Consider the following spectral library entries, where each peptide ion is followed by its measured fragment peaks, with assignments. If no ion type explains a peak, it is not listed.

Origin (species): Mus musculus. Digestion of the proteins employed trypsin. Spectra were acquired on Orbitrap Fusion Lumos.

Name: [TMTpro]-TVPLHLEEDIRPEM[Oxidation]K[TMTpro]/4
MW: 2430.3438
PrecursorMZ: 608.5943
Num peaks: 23
110.071 769 Imm-H
305.214 116 whole tag
406.262 221 b1
451.319 157 y1
477.335 58 a2
487.320 62 b2-H2O
505.330 733 b2
602.384 63 b3
687.472 205 a4
715.467 999 b4
760.451 77 y4-CH4SO
824.531 99 a5
852.525 304 b5
965.610 69 b6
1029.637 365 y6-CH4SO
1093.635 242 y6
1273.708 65 y8-CH4SO
1338.718 166 b9
1402.749 256 y9-CH4SO
1466.747 173 y9
1579.832 212 y10
1652.891 131 y11-CH4SO
1863.026 72 y13-CH4SO
Posterior probability: 99%